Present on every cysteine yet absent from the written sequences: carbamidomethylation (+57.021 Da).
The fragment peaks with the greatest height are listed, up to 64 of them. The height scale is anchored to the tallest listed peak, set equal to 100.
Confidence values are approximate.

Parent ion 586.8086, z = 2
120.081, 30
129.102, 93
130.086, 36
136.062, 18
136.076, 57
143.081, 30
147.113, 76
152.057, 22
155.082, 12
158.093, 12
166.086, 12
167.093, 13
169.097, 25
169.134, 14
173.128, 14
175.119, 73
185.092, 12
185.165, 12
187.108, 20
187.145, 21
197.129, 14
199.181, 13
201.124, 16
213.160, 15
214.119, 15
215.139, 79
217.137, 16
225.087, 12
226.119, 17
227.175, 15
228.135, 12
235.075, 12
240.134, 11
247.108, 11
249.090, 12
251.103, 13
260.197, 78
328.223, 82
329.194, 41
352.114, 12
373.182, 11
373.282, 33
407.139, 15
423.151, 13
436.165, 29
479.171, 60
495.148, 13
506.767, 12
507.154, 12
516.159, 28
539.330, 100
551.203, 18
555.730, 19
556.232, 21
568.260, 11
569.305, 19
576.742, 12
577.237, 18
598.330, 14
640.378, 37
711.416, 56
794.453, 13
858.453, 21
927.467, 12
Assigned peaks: 175.12: y1 | 329.19: y3 | 539.33: y5 | 640.38: y6 | 711.42: y7 | 858.45: y8 | 143.08: b2 | 214.12: b3 | 158.09: y1-NH3 | 794.45: y8-CH4SO | 506.77: y10-H2O++
Interpretation: AAATM[+15.9949]ATPLPGR
Chance of being right: 99%
Monoisotopic mass: 1171.6019 Da
Mass error: +0.6 ppm
Share of listed intensity explained: 24%
Bond coverage: 8 of 11
Protein: Lamin-B2 (LMNB2, Q03252)
Residues: 17-28
Neutral mass: 1171.603 Da
Residues whose order the peaks leave open: P8-L9, P10-G11

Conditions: organism=Homo sapiens. The study asks how acute myeloid leukemia cells become resistant to venetoclax and gilteritinib, with RAS pathway stimulation as the suspected cause. Kinome profiling by multiplexed kinase inhibitor bead enrichment compared MOLM-14 cells with wild type or G12C-mutant NRAS, either treatment-naive or venetoclax resistant. The sample: strain: MOLM-14; material: cells; genotype: NRAS G12C; extract: multiplexed kinase inhibitor bead enrichment. The proteins were cleaved with trypsin. Measured on Q Exactive HF (HCD).